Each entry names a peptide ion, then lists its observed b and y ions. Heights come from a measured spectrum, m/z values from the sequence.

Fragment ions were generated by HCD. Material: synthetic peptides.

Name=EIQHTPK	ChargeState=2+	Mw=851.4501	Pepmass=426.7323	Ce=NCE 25
m/z | height | ion
147.113 | 4101 | y1
243.134 | 3061 | b2
244.166 | 4709 | y2
345.213 | 4536 | y3
362.211 | 4389 | y6²⁺
482.272 | 2881 | y4
610.331 | 9999 | y5

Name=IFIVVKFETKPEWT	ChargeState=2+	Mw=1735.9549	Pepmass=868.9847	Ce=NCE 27
m/z | height | ion
120.066 | 199 | y1
261.160 | 9999 | b2
306.145 | 2619 | y2
374.244 | 9374 | b3
473.312 | 6825 | b4
532.240 | 7641 | y4
572.381 | 3493 | b5
583.298 | 705 | y9²⁺
632.832 | 588 | y10²⁺
660.335 | 1640 | y5
682.366 | 2236 | y11²⁺
700.476 | 637 | b6
716.416 | 1152 | b12²⁺
738.909 | 3667 | y12²⁺
761.383 | 2697 | y6
809.456 | 2132 | b13²⁺
812.443 | 1220 | y13²⁺
847.544 | 1930 | b7
890.425 | 1819 | y7
976.587 | 1998 | b8
1037.494 | 5493 | y8
1077.634 | 1385 | b9
1165.589 | 4912 | y9
1205.729 | 3205 | b10
1264.657 | 3903 | y10
1363.726 | 2132 | y11
1431.825 | 655 | b12
1476.810 | 938 | y12

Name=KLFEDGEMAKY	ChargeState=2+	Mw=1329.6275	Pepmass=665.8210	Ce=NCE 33
m/z | height | ion
182.081 | 2418 | y1
242.186 | 2953 | b2
310.176 | 9999 | y2
381.213 | 3003 | y3
389.255 | 1665 | b3
410.198 | 179 | b7²⁺
512.254 | 2746 | y4
518.297 | 1142 | b4
575.284 | 188 | b10²⁺
633.324 | 1882 | b5
641.296 | 348 | y5
690.346 | 665 | b6
698.318 | 2679 | y6
813.345 | 2219 | y7
819.388 | 5808 | b7
942.387 | 2017 | y8
950.429 | 4727 | b8
1021.466 | 7069 | b9
1089.456 | 6460 | y9
1149.561 | 341 | b10
1202.540 | 2804 | y10

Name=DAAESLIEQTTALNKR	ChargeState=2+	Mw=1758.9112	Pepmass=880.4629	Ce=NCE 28
m/z | height | ion
175.119 | 1979 | y1
187.071 | 2132 | b2
258.108 | 2961 | b3
303.214 | 1187 | y2
387.151 | 2012 | b4
417.257 | 2291 | y3
474.183 | 2250 | b5
587.267 | 4160 | b6
687.391 | 1731 | y12²⁺
700.351 | 2112 | b7
702.426 | 1455 | y6
751.912 | 1548 | y13²⁺
787.431 | 1411 | y14²⁺
803.473 | 2595 | y7
931.532 | 3862 | y8
1058.500 | 991 | b10
1060.575 | 9999 | y9
1173.659 | 6655 | y10
1373.775 | 1583 | y12

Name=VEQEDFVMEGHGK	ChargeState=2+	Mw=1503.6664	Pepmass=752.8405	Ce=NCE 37
m/z | height | ion
147.113 | 430 | y1
204.134 | 3027 | y2
229.118 | 5039 | b2
341.193 | 4580 | y3
357.177 | 1880 | b3
398.215 | 6445 | y4
452.721 | 162 | y8²⁺
486.219 | 217 | b4
510.234 | 211 | y9²⁺
527.257 | 4668 | y5
601.246 | 764 | b5
658.298 | 9999 | y6
703.306 | 185 | y12²⁺
748.315 | 190 | b6
757.366 | 4948 | y7
904.435 | 3769 | y8
1019.461 | 4062 | y9
1148.504 | 2257 | y10
1276.563 | 626 | y11

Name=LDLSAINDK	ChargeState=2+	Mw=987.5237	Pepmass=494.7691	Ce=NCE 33
m/z | height | ion
147.113 | 3940 | y1
229.118 | 7065 | b2
262.140 | 1163 | y2
342.202 | 417 | b3
376.183 | 3921 | y3
489.267 | 3000 | y4
500.271 | 1075 | b5
560.304 | 4880 | y5
647.336 | 9999 | y6
760.420 | 8510 | y7
875.447 | 5239 | y8

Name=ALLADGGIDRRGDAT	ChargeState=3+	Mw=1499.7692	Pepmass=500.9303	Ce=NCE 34
m/z | height | ion
120.066 | 578 | y1
185.128 | 4938 | b2
191.103 | 149 | y2
298.213 | 626 | b3
338.180 | 2951 | y6²⁺
369.250 | 58 | b4
395.694 | 287 | y7²⁺
452.236 | 48 | y8²⁺
480.746 | 189 | y9²⁺
509.257 | 9999 | y10²⁺
519.252 | 166 | y5
566.771 | 6196 | y11²⁺
602.289 | 8866 | y12²⁺
658.831 | 8998 | y13²⁺
675.353 | 680 | y6
715.373 | 441 | y14²⁺
903.464 | 45 | y8

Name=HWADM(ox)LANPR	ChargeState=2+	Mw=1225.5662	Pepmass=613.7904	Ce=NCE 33
m/z | height | ion
175.119 | 478 | y1
272.172 | 1617 | y2
324.146 | 9999 | b2
329.126 | 53 | b5²⁺
386.215 | 757 | y3
395.183 | 640 | b3
457.252 | 1151 | y4
510.210 | 992 | b4
545.261 | 471 | y9²⁺
570.336 | 1006 | y5
657.245 | 254 | b5
717.371 | 1396 | y6
770.329 | 214 | b6
832.398 | 1620 | y7
841.366 | 201 | b7
903.435 | 6254 | y8
955.409 | 495 | b8
1089.515 | 3098 | y9

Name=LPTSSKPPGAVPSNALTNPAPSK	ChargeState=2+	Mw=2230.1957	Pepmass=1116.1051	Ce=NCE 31
m/z | height | ion
147.113 | 327 | y1
211.144 | 1193 | b2
234.145 | 472 | y2
312.192 | 1108 | b3
331.198 | 6191 | y3
399.224 | 1349 | b4
402.235 | 404 | y4
486.256 | 1792 | b5
499.287 | 3188 | y5
613.330 | 1066 | y6
614.351 | 9999 | b6
702.878 | 339 | b15²⁺
711.404 | 939 | b7
714.378 | 640 | y7
760.907 | 342 | y16²⁺
809.433 | 2927 | y17²⁺
809.944 | 3527 | b17²⁺
827.462 | 415 | y8
865.478 | 236 | b9
873.481 | 340 | y18²⁺
898.499 | 290 | y9
936.515 | 572 | b10
960.513 | 272 | y20²⁺
1035.583 | 2053 | b11
1059.563 | 350 | y22²⁺
1099.574 | 351 | y11
1196.627 | 2890 | y12
1295.695 | 471 | y13
1423.754 | 770 | y15
1517.832 | 324 | b16
1520.807 | 1053 | y16
1617.859 | 7924 | y17
1618.880 | 6952 | b17
1732.923 | 644 | b18
1901.013 | 363 | b20

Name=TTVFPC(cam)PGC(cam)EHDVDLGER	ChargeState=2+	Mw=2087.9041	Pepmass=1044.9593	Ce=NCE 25
m/z | height | ion
175.119 | 242 | y1
302.171 | 839 | b3
449.239 | 910 | b4
474.267 | 1227 | y4
688.362 | 377 | y6
692.302 | 875 | y12²⁺
706.323 | 352 | b6
820.843 | 9999 | y14²⁺
894.377 | 5195 | y15²⁺
943.912 | 1450 | y16²⁺
1383.596 | 1708 | y12
1640.679 | 2431 | y14

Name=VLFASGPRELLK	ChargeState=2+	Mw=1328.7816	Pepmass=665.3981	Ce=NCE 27
m/z | height | ion
147.113 | 3183 | y1
213.160 | 4594 | b2
260.197 | 1606 | y2
360.228 | 1882 | b3
373.281 | 435 | y3
431.265 | 948 | b4
450.269 | 387 | y8²⁺
479.261 | 366 | b9²⁺
485.788 | 978 | y9²⁺
518.297 | 289 | b5
535.803 | 590 | b10²⁺
559.322 | 9999 | y10²⁺
615.864 | 3864 | y11²⁺
755.477 | 1344 | y6
812.499 | 2293 | y7
899.531 | 4243 | y8
957.515 | 934 | b9
970.568 | 3857 | y9
1070.599 | 2568 | b10
1117.636 | 6274 | y10
1183.683 | 4282 | b11
1230.720 | 248 | y11

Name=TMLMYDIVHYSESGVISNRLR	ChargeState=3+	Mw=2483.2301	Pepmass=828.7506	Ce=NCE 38
m/z | height | ion
175.119 | 3322 | y1
233.095 | 9999 | b2
288.203 | 845 | y2
346.180 | 3879 | b3
501.296 | 745 | y9²⁺
609.333 | 655 | y11²⁺
645.379 | 587 | y5
690.865 | 2455 | y12²⁺
758.463 | 722 | y6
759.395 | 5688 | y13²⁺
808.929 | 4467 | y14²⁺
865.471 | 4611 | y15²⁺
922.984 | 2773 | y16²⁺
1001.585 | 839 | y9
1004.516 | 4331 | y17²⁺
1070.036 | 3078 | y18²⁺
1126.578 | 1678 | y19²⁺
1217.660 | 593 | y11
1380.723 | 666 | y12
1517.782 | 751 | y13

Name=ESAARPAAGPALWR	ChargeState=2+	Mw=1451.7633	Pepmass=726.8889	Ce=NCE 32
m/z | height | ion
175.119 | 4365 | y1
217.082 | 396 | b2
288.119 | 802 | b3
359.156 | 305 | b4
361.198 | 710 | y2
454.733 | 284 | b10²⁺
469.764 | 768 | y9²⁺
474.282 | 218 | y3
490.251 | 579 | b11²⁺
515.257 | 3171 | b5
546.793 | 294 | b12²⁺
547.815 | 299 | y10²⁺
583.333 | 348 | y11²⁺
618.852 | 365 | y12²⁺
639.833 | 377 | b13²⁺
642.372 | 622 | y5
662.368 | 5854 | y13²⁺
683.347 | 208 | b7
699.394 | 1269 | y6
754.384 | 501 | b8
770.431 | 840 | y7
811.406 | 951 | b9
841.468 | 513 | y8
938.521 | 9999 | y9
979.496 | 1628 | b11
1092.580 | 2580 | b12
1278.659 | 1400 | b13

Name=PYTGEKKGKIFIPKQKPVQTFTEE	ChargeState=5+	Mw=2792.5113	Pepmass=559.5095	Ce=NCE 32
m/z | height | ion
148.060 | 9999 | y1
261.123 | 1538 | b2
277.103 | 247 | y2
362.171 | 601 | b3
402.716 | 165 | b7²⁺
417.236 | 341 | b11³⁺
454.931 | 850 | b12³⁺
487.282 | 378 | b13³⁺
529.980 | 235 | b14³⁺
548.235 | 374 | b5
615.365 | 329 | b16³⁺
625.351 | 1075 | b11²⁺
676.330 | 204 | b6
680.738 | 383 | b18³⁺
681.893 | 2754 | b12²⁺
716.378 | 210 | y12²⁺
730.419 | 228 | b13²⁺
757.107 | 388 | b20³⁺
1249.694 | 186 | b11
1362.778 | 325 | b12